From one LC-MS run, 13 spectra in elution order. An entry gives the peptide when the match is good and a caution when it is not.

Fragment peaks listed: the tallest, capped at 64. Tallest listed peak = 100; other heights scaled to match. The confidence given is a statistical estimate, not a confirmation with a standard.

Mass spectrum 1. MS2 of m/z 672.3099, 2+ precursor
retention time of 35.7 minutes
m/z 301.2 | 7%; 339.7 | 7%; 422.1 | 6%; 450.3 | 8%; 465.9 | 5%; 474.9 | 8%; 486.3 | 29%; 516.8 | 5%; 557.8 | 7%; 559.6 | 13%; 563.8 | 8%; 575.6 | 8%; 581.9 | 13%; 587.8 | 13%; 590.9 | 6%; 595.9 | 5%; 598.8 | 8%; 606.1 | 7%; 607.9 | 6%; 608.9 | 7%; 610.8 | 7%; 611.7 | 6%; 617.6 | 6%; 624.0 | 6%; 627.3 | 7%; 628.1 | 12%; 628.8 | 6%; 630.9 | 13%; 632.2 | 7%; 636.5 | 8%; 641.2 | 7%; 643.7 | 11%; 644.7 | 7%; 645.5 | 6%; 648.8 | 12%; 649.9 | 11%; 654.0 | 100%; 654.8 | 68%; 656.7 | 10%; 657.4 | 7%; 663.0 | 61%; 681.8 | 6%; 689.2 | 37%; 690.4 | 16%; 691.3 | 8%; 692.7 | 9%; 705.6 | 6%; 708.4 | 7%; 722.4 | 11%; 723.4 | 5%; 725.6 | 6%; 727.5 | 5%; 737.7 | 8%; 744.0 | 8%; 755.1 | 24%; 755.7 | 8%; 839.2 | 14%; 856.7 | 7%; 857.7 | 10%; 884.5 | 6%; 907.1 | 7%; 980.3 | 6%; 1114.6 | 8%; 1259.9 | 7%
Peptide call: DLDDETPAPVDR isolated at M+1
ID confidence: 99%
Calculated mass: 1341.6048 Da; Share of listed intensity explained: 36%; Cleavages seen: 5 of 11; Protein's organism: Desulfovibrio falkowii; Precursor neutral mass: 1342.605 Da (M+1 peak)
Annotation: y4 (486.3); y6 (654.0); y7 (755.1); y8 (884.5); y10 (1114.6); y10++ (557.8); b6 (689.2); b8-H2O (839.2); prec-H2O++ (663.0)

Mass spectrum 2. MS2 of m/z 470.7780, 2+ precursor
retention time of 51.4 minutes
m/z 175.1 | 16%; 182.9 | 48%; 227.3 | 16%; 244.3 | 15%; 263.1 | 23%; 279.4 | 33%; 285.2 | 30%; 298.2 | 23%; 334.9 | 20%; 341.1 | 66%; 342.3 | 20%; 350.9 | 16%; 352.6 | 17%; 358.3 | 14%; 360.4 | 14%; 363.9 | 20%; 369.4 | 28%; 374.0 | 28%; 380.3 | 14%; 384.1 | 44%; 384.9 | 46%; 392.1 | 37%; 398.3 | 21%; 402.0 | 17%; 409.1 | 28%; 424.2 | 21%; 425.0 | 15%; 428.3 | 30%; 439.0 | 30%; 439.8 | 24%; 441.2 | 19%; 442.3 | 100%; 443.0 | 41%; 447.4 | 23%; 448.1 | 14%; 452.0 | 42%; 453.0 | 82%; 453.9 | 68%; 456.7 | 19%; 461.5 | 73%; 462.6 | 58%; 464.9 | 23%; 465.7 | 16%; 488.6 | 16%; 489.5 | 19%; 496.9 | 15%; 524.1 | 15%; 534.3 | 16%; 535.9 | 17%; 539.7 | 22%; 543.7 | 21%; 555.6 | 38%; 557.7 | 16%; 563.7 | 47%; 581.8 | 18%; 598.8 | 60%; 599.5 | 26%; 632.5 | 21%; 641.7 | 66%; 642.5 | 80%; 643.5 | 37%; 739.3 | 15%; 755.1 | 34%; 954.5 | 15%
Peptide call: SPLSLTPPK isolated at M+1
ID confidence: 99%
Calculated mass: 938.5437 Da; Share of listed intensity explained: 23%; Cleavages seen: 5 of 8; Protein's organism: Desulfovibrio falkowii; Precursor neutral mass: 939.541 Da (M+1 peak)
Annotation: y2 (244.3); y3 (341.1); y4 (442.3); y5 (555.6); y6 (642.5); b3 (298.2); b6 (599.5); prec-H2O++ (461.5); y6 isotope (643.5)

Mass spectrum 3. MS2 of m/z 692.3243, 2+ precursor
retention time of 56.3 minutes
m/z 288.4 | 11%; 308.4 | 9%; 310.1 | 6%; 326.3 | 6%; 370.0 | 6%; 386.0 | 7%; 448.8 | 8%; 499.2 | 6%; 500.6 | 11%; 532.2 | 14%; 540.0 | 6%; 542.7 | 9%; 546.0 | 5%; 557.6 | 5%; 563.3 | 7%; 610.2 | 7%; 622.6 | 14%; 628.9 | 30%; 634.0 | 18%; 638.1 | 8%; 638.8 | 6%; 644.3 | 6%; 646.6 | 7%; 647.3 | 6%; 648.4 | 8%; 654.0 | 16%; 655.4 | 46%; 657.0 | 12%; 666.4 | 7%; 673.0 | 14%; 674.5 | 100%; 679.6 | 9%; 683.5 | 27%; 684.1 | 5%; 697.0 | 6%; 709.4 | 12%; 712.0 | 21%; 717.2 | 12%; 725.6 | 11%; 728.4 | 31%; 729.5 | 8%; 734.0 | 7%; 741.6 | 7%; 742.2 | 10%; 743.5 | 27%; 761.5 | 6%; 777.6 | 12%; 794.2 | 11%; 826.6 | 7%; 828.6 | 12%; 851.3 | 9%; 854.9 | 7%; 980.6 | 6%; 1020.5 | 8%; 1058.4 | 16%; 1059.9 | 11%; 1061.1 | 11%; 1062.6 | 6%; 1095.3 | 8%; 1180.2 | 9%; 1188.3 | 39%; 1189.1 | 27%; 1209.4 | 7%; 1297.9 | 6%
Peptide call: GHMDDVPVEDIR isolated at M+1
ID confidence: 98%
Calculated mass: 1381.6296 Da; Share of listed intensity explained: 22%; Cleavages seen: 6 of 11; Protein's organism: Desulfovibrio falkowii; Precursor neutral mass: 1382.634 Da (M+1 peak)
Annotation: y2 (288.4); y4 (532.2); y6 (728.4); y10 (1188.3); b3 (326.3); b6 (655.4); b8 (851.3); b9 (980.6); b3-H2O (308.4); y6 isotope (729.5)

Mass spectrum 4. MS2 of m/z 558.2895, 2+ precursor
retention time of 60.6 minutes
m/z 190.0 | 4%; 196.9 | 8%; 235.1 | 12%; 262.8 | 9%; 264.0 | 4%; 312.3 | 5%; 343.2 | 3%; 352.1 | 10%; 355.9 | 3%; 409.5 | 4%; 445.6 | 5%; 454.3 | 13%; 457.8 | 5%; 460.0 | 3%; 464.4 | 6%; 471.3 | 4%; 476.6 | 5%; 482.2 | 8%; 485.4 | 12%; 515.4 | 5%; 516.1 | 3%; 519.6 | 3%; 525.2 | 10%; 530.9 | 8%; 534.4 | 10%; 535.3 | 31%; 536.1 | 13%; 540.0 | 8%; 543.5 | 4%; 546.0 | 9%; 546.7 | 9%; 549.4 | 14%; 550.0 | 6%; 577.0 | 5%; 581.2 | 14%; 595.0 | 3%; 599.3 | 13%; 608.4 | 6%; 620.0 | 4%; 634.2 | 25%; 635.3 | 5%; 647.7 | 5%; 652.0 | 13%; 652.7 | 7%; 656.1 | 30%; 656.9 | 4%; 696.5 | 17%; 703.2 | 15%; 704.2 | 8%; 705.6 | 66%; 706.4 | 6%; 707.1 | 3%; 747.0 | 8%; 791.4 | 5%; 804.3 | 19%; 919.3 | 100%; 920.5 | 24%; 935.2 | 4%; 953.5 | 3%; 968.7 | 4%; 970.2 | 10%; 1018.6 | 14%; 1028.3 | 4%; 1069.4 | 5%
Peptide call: PVDGLVAGMEK
ID confidence: 99%
Calculated mass: 1114.5692 Da; Share of listed intensity explained: 41%; Cleavages seen: 5 of 10; Protein's organism: Desulfovibrio falkowii; Precursor neutral mass: 1114.564 Da
Annotation: y5 (535.3); y6 (634.2); y8 (804.3); y9 (919.3); y10 (1018.6); b2 (196.9); b5 (482.2); b6 (581.2); b4-NH3 (352.1); prec-H2O++ (549.4); y5 isotope (536.1); y6 isotope (635.3); y9 isotope (920.5)

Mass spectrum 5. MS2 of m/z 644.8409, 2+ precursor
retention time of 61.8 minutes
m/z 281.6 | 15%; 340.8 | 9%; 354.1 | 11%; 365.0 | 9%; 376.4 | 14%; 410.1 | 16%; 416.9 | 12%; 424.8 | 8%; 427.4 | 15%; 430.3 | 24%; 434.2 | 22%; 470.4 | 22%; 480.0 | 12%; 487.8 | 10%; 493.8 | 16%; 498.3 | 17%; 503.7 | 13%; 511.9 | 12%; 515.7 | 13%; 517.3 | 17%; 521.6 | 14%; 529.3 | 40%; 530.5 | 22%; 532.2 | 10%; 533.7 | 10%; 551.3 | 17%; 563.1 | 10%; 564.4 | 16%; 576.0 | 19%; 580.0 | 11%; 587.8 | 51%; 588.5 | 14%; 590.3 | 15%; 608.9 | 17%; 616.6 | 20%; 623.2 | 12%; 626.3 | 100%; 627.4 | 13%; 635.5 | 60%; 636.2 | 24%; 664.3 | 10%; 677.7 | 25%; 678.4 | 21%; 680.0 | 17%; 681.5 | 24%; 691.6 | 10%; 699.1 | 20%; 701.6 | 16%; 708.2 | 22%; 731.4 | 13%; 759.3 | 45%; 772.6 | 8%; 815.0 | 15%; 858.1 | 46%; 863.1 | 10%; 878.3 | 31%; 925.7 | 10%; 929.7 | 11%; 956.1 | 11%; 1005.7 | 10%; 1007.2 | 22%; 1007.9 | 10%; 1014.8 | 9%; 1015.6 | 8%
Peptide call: APIQFSDVPASR isolated at M+1
ID confidence: 99%
Calculated mass: 1286.6619 Da; Share of listed intensity explained: 21%; Cleavages seen: 6 of 11; Protein's organism: Desulfovibrio falkowii; Precursor neutral mass: 1287.667 Da (M+1 peak)
Annotation: y4 (430.3); y5 (529.3); y7 (731.4); y8 (878.3); y9++ (503.7); y11++ (608.9); b4 (410.1); b7 (759.3); prec-H2O++ (635.5)

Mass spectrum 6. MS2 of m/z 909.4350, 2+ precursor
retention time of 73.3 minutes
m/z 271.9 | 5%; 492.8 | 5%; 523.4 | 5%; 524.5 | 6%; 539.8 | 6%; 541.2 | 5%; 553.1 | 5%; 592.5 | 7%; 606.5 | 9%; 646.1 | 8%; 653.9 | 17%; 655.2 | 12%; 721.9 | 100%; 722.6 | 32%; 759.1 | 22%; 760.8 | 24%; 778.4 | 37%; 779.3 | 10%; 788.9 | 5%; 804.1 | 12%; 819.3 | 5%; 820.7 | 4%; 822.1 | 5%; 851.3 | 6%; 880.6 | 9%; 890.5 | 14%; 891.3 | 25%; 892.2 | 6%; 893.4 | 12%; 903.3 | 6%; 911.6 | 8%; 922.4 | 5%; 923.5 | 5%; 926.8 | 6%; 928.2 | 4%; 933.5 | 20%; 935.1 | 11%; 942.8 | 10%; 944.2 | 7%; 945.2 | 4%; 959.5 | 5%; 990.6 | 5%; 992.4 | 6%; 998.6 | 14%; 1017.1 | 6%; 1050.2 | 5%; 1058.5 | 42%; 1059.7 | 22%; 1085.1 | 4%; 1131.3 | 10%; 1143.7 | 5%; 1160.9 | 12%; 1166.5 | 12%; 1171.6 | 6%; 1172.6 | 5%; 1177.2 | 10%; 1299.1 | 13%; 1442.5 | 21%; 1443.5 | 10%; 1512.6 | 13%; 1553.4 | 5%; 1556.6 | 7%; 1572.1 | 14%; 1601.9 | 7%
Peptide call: SC[Propionamide]LPC[Propionamide]LPAASC[Propionamide]GPSAAR isolated at M+1
ID confidence: 99%
Calculated mass: 1815.8430 Da; Share of listed intensity explained: 38%; Cleavages seen: 6 of 16; Precursor neutral mass: 1816.855 Da (M+1 peak)
Annotation: y8 (819.3); y9 (890.5); y11 (1058.5); y12 (1171.6); y14 (1442.5); y14++ (721.9); y15++ (778.4); b5 (646.1); b6 (759.1); b9 (998.6); y6-NH3 (541.2); y12 isotope (1172.6); y14 isotope (1443.5)

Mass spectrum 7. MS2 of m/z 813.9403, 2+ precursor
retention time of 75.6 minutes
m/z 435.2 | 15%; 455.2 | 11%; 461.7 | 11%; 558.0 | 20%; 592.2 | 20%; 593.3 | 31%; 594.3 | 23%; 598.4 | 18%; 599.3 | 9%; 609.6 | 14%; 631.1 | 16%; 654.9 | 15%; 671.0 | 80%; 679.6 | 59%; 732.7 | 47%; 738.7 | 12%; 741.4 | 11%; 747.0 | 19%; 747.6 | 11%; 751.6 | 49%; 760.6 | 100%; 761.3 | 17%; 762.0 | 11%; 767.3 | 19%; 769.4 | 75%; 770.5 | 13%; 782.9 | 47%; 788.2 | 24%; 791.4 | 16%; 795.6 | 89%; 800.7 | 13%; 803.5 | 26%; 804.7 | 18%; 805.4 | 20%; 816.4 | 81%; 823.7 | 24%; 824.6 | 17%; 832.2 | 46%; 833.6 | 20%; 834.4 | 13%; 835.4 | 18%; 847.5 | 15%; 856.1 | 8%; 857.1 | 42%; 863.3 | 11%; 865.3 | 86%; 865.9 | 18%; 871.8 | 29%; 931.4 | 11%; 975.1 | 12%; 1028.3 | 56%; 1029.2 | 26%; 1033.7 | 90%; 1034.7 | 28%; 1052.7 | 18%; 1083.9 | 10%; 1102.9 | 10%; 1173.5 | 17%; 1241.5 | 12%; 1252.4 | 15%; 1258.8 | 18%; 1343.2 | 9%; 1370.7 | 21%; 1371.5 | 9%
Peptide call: AALEGRPGAPLPQVYS isolated at M+1
ID confidence: 99%
Calculated mass: 1624.8573 Da; Share of listed intensity explained: 22%; Cleavages seen: 7 of 15; Protein's organism: Desulfovibrio falkowii; Precursor neutral mass: 1625.866 Da (M+1 peak)
Annotation: y5 (593.3); y7 (803.5); y9 (931.4); y10 (1028.3); y13 (1370.7); b6 (598.4); b11 (1033.7); b13 (1258.8); b14++ (679.6); b6 isotope (599.3); y10 isotope (1029.2); b11 isotope (1034.7)

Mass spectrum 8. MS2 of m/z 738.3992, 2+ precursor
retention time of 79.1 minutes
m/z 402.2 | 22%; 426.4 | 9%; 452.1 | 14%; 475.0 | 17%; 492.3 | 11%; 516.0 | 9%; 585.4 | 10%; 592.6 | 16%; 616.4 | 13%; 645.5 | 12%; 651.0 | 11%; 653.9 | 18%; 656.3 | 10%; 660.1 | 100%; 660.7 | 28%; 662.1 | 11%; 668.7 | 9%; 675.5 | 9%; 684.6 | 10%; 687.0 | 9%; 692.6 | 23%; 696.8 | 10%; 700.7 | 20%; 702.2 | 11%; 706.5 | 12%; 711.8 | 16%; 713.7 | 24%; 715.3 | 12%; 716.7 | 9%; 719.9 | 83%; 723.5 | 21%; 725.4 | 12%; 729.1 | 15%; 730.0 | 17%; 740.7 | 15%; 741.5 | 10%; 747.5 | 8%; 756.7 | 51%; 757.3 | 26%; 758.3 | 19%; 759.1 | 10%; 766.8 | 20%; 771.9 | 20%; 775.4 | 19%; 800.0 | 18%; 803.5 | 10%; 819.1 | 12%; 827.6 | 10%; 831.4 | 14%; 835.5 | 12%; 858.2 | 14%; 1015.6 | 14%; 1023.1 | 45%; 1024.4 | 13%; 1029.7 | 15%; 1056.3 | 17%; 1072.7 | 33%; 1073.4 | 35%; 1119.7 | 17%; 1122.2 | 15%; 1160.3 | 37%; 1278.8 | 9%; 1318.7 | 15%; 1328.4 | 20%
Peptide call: GVPVVYLESESPAK isolated at M+1
ID confidence: 95%
Calculated mass: 1473.7715 Da; Share of listed intensity explained: 25%; Cleavages seen: 6 of 13; Protein's organism: Desulfovibrio falkowii; Precursor neutral mass: 1474.784 Da (M+1 peak)
Annotation: y4 (402.2); y9 (1023.1); y10 (1122.2); y12 (1318.7); y12++ (660.1); b5 (452.1); b10 (1073.4); b11 (1160.3); b13 (1328.4)

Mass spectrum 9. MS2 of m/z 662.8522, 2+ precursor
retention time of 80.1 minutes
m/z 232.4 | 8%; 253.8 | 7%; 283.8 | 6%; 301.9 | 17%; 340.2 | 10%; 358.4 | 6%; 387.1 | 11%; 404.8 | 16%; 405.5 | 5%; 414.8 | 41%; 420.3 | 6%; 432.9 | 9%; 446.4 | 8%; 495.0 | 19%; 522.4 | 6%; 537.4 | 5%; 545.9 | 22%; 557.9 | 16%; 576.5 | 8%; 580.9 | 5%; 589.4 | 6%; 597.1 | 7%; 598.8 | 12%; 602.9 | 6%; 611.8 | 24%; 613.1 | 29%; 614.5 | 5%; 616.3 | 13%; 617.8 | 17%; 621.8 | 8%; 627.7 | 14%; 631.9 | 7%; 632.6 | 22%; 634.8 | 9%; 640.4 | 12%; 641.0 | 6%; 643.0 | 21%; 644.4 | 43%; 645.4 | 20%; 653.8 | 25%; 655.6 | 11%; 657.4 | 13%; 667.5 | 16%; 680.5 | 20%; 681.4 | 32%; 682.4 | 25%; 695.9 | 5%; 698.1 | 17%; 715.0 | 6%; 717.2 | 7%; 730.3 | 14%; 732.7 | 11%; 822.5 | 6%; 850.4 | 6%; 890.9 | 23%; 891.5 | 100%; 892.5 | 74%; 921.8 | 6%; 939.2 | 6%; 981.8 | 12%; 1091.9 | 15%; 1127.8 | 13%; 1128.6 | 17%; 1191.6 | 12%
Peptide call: MTSIPISVQGYK isolated at M+1
ID confidence: 98%
Calculated mass: 1322.6904 Da; Share of listed intensity explained: 21%; Cleavages seen: 5 of 11; Protein's organism: Desulfovibrio falkowii; Precursor neutral mass: 1323.690 Da (M+1 peak)
Annotation: y4 (495.0); y6 (681.4); y8 (891.5); y8++ (446.4); y11++ (597.1); b4 (432.9); b7 (730.3); y10-H2O++ (537.4); b3-H2O (301.9)

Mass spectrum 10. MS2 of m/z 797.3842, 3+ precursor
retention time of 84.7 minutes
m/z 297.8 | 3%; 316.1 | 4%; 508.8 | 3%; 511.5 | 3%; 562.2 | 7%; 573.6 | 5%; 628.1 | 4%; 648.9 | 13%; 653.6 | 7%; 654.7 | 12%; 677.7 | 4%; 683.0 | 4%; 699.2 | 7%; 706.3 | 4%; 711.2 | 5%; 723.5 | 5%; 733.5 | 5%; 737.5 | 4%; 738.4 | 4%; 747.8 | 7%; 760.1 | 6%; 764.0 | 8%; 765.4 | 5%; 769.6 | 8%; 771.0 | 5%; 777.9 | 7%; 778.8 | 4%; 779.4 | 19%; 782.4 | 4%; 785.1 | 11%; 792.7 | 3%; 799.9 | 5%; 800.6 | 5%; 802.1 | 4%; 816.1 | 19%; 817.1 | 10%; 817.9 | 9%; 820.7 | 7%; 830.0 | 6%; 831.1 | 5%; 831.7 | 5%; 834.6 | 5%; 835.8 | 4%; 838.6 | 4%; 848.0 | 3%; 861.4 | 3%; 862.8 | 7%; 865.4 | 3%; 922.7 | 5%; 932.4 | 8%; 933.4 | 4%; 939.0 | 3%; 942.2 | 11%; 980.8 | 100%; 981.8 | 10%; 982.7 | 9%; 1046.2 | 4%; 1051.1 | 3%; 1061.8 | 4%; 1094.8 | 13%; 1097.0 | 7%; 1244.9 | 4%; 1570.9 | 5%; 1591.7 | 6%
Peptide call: EADIPTMTANAQKDAC[Propionamide]GLTNPR isolated at M+2
ID confidence: 90%
Calculated mass: 2387.1209 Da; Share of listed intensity explained: 35%; Cleavages seen: 6 of 21; Protein's organism: Desulfovibrio falkowii; Precursor neutral mass: 2389.131 Da (M+2 peak)
Annotation: y14++ (765.4); y15++ (816.1); y18++ (980.8); y20++ (1094.8); b3 (316.1); b15++ (779.4); b18-H2O++ (942.2)

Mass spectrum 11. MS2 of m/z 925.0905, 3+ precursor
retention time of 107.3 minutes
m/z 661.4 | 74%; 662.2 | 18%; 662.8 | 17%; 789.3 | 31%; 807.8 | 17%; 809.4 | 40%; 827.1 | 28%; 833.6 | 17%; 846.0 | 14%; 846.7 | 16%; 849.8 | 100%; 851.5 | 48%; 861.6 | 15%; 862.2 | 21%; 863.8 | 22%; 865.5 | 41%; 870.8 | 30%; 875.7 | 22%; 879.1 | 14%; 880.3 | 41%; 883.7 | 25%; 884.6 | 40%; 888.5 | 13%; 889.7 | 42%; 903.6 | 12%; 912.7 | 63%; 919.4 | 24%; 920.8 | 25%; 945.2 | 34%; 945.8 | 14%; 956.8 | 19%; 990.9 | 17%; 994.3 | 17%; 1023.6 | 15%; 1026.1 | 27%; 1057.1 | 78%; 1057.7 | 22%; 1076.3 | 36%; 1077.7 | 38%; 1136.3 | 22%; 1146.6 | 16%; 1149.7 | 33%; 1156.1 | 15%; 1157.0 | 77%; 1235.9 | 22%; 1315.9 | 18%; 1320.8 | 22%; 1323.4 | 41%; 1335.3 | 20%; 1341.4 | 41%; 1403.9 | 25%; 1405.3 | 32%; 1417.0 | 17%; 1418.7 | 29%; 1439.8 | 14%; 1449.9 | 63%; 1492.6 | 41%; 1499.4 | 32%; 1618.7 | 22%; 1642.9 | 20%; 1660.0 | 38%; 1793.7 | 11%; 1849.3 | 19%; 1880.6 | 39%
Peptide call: AAEGFLHTTFPYDPAM[Oxidation]TN[Deamidated]MSEAAQR
ID confidence: 45%
Alternative assignments: AAEGFLHTTFPYDPAM[Oxidation]TNMSEAAQR isolated at M+1 (prob. 10%); AAEGFLHTTFPYDPAMTNM[Oxidation]SEAAQR isolated at M+1 (prob. 5%)
Precursor neutral mass: 2772.250 Da
Annotation under the best match: y6 (661.4); y12 (1323.4); y15++ (849.8); y20++ (1149.7); y23++ (1315.9); b15 (1618.7); b16++ (883.7); b19++ (1057.1); b23++ (1235.9); b21-H2O++ (1156.1); prec-H2O+++ (919.4)

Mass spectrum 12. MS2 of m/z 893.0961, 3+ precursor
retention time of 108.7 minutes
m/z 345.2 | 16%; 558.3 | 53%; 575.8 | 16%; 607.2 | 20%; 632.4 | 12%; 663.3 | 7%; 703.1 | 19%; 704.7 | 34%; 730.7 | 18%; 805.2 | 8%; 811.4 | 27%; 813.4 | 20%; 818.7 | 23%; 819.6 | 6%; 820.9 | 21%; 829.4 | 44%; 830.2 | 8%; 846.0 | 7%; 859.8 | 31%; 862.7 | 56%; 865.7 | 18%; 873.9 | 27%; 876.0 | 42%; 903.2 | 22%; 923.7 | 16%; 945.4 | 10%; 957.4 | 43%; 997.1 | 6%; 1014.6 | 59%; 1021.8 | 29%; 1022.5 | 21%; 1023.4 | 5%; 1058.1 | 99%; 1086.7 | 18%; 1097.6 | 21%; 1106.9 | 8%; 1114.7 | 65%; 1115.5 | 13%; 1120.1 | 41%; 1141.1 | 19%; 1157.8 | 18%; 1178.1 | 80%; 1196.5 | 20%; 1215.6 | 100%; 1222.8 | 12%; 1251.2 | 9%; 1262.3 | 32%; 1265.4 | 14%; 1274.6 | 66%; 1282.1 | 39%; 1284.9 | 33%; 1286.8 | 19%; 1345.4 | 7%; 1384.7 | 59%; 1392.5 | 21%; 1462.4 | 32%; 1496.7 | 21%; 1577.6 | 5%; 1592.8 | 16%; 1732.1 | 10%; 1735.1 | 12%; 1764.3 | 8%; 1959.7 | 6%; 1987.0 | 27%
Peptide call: C[Propionamide]QNSKLEAAVAQSEQQGEAALSDAR isolated at M+2
ID confidence: 99%
Calculated mass: 2674.2617 Da; Share of listed intensity explained: 31%; Cleavages seen: 8 of 24; Precursor neutral mass: 2676.266 Da (M+2 peak)
Annotation: y7 (703.1); y12 (1274.6); y17++ (865.7); y21++ (1086.7); b8 (945.4); b10++ (558.3); b20++ (1058.1); b21++ (1114.7); b23++ (1215.6); b10-H2O (1097.6); b15-H2O++ (820.9); y6 or b5 (632.4); y20++ or b19++ (1022.5); y24++ or b24++ (1251.2)

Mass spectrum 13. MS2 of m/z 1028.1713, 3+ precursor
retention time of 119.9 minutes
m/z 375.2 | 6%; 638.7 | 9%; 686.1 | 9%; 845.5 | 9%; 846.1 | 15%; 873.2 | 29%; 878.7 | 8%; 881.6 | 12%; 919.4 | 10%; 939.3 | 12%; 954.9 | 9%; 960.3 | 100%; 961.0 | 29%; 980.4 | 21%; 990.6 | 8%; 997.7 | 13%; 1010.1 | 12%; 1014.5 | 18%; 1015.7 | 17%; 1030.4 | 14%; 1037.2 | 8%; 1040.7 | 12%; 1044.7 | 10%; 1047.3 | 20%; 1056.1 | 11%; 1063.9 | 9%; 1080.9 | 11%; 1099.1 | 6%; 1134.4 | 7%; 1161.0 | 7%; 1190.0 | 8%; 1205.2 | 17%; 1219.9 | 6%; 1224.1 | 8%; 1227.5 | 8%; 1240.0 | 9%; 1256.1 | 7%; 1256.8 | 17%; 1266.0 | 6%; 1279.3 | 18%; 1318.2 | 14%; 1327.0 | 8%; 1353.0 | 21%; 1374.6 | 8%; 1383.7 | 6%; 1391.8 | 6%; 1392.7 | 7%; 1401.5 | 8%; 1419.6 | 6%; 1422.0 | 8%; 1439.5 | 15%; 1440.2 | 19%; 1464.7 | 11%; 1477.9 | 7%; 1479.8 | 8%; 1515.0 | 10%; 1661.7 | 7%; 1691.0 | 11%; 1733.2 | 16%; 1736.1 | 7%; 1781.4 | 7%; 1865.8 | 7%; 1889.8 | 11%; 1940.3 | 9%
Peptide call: TTPEGSIKPFEGFPEGGNIEDELLFTEK isolated at M+1
ID confidence: 90%
Calculated mass: 3080.4866 Da; Share of listed intensity explained: 34%; Cleavages seen: 10 of 27; Protein's organism: Desulfovibrio falkowii; Precursor neutral mass: 3081.492 Da (M+1 peak)
Annotation: y13 (1464.7); y15 (1691.0); y15++ (846.1); y16++ (919.4); y20++ (1134.4); y24++ (1327.0); y26++ (1440.2); y26+++ (960.3); b7 (686.1); b19++ (980.4); b20++ (1044.7); b25++ (1353.0); y24-H2O++ (1318.2); b12-NH3 (1227.5); b13-NH3 (1374.6)

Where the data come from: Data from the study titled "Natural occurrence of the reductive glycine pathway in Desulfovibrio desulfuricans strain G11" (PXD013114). The biological material was derived from Desulfovibrio falkowii. Tests whether Desulfovibrio desulfuricans strain G11 fixes CO2 through the reductive glycine pathway. Label-free proteomes of cells grown autotrophically (H2/CO2/sulphate) were compared with cells grown heterotrophically with added acetate (acetate/H2/CO2/sulphate), in biological replicates; only two heterotrophic runs are in this set. Recorded for this sample: strain: G11 (DSM 7057); material: cells; medium: heterotrophic (acetate/H2/CO2/sulphate); time: late exponential phase. Proteolysis: trypsin. Instrument: LTQ Orbitrap, CID. Fragment tolerance: 0.5 m/z.